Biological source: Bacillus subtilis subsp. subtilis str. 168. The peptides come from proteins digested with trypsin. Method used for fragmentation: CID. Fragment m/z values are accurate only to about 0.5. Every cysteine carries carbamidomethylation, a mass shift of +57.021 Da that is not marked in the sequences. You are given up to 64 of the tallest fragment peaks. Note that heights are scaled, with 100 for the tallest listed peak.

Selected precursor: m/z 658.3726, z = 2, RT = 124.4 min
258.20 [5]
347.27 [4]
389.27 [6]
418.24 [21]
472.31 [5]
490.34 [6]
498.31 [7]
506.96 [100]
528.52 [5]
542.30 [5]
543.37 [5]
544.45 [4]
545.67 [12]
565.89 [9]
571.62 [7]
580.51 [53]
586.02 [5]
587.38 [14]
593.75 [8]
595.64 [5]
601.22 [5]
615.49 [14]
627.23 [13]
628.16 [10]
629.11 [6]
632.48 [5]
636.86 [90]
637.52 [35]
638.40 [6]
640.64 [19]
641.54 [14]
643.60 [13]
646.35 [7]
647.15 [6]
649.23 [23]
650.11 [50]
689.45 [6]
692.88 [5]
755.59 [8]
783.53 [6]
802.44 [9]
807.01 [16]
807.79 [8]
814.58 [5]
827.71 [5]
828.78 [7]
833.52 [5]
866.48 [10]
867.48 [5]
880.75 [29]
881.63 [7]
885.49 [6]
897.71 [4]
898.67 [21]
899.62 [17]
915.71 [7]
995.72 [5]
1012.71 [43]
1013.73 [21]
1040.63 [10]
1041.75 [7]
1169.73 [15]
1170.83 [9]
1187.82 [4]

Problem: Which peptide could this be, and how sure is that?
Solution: [+43.0058]-LFPLIRDAAEK
Estimated confidence: 0.85

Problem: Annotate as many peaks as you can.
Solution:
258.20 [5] [?]
347.27 [4] [y3]
389.27 [6] [?]
418.24 [21] [y4]
472.31 [5] [?]
490.34 [6] [?]
498.31 [7] [?]
506.96 [100] [y9^2]
528.52 [5] [?]
542.30 [5] [?]
543.37 [5] [?]
544.45 [4] [?]
545.67 [12] [?]
565.89 [9] [?]
571.62 [7] [?]
580.51 [53] [y10^2]
586.02 [5] [?]
587.38 [14] [?]
593.75 [8] [?]
595.64 [5] [?]
601.22 [5] [?]
615.49 [14] [?]
627.23 [13] [b5]
628.16 [10] [?]
629.11 [6] [?]
632.48 [5] [?]
636.86 [90] [?]
637.52 [35] [?]
638.40 [6] [?]
640.64 [19] [?]
641.54 [14] [?]
643.60 [13] [?]
646.35 [7] [?]
647.15 [6] [?]
649.23 [23] [precursor-18^2]
650.11 [50] [?]
689.45 [6] [y6]
692.88 [5] [?]
755.59 [8] [a6]
783.53 [6] [b6]
802.44 [9] [y7]
807.01 [16] [?]
807.79 [8] [?]
814.58 [5] [?]
827.71 [5] [?]
828.78 [7] [?]
833.52 [5] [?]
866.48 [10] [?]
867.48 [5] [?]
880.75 [29] [b7-18]
881.63 [7] [?]
885.49 [6] [?]
897.71 [4] [y8-18]
898.67 [21] [b7]
899.62 [17] [?]
915.71 [7] [y8]
995.72 [5] [y9-17]
1012.71 [43] [y9]
1013.73 [21] [y9+i]
1040.63 [10] [b9]
1041.75 [7] [b9+i]
1169.73 [15] [b10]
1170.83 [9] [b10+i]
1187.82 [4] [?]

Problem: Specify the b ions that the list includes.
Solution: b5, b6, b7, b9 and b10.